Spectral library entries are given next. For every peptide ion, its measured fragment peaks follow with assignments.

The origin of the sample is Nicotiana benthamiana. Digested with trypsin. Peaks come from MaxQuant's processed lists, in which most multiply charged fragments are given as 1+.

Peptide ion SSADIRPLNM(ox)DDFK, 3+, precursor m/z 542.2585
(1537.729, 18%) "y13", (1473.728, 14%) "y13-CH4SO", (1450.697, 54%) "y12", (1386.699, 47%) "y12-CH4SO", (1379.661, 50%) "y11", (1370.706, 33%), (1315.660, 27%) "y11-CH4SO", (1264.634, 78%) "y10", (1223.638, 14%), (1200.636, 50%) "y10-CH4SO"
(1093.529, 16%), (1084.594, 44%), (1064.498, 16%), (1054.613, 10%), (1038.492, 17%), (1022.488, 15%), (1020.487, 9%), (995.448, 9%) "y8", (971.461, 16%), (954.423, 21%)
(931.455, 9%) "y8-CH4SO", (907.461, 16%), (867.483, 15%), (852.429, 13%), (850.455, 10%), (828.482, 9%), (775.372, 10%), (772.368, 33%), (771.369, 9%), (685.336, 14%)
(681.403, 17%), (628.302, 14%), (409.206, 9%) "y3", (348.195, 9%), (311.139, 11%), (294.181, 59%) "y2", (284.172, 12%), (283.144, 39%), (260.197, 11%), (237.160, 9%)
(229.118, 14%), (228.098, 12%) "b3-H2O", (217.082, 8%), (201.123, 18%), (187.144, 9%), (187.108, 10%), (183.113, 10%), (175.119, 21%), (175.071, 39%) "b2", (159.091, 18%)
(159.076, 12%), (157.061, 20%) "b2-H2O", (155.118, 8%), (147.113, 53%) "y1", (147.076, 65%) "a2", (136.076, 86%), (131.081, 13%), (130.086, 25%) "y1-NH3", (129.102, 59%) "y1-H2O", (129.066, 30%)
(120.081, 100%) "Imm-F", (110.071, 16%), (102.055, 35%), (101.071, 10%)
How sure: 99%

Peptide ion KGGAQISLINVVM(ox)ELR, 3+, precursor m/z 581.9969
(1161.675, 18%), (994.559, 20%), (982.569, 15%) "b10", (951.538, 13%), (950.528, 6%), (935.487, 19%), (927.583, 13%), (921.540, 36%), (876.459, 28%) "y7", (868.524, 8%) "b9"
(847.492, 17%), (814.498, 17%), (813.485, 8%), (812.461, 16%) "y7-CH4SO", (765.448, 12%), (762.417, 10%) "y6", (755.440, 42%) "b8", (735.380, 11%), (734.408, 100%), (701.415, 15%)
(700.411, 7%), (683.374, 6%), (663.349, 34%) "y5", (642.355, 15%) "b7", (624.346, 18%) "b7-H2O", (599.350, 16%) "y5-CH4SO", (564.282, 24%) "y4", (555.325, 7%) "b6", (508.313, 7%), (487.254, 7%)
(442.241, 5%) "b5", (374.171, 7%), (367.709, 12%), (348.192, 8%), (332.178, 6%) "y5²⁺", (321.682, 6%) "b7²⁺", (318.181, 37%), (298.176, 8%), (288.203, 7%) "y2", (273.159, 11%)
(235.107, 15%), (233.165, 21%), (228.134, 5%), (227.175, 9%), (225.196, 7%), (213.160, 19%), (211.144, 5%), (207.113, 15%), (201.124, 5%), (199.180, 20%)
(187.144, 6%), (183.149, 8%), (175.119, 11%) "y1", (171.113, 15%), (147.113, 9%), (143.118, 33%), (136.076, 14%), (129.102, 11%), (123.080, 10%), (120.081, 69%)
(115.075, 6%), (114.091, 17%), (113.060, 5%), (102.055, 7%) "Imm-E"
How sure: 99%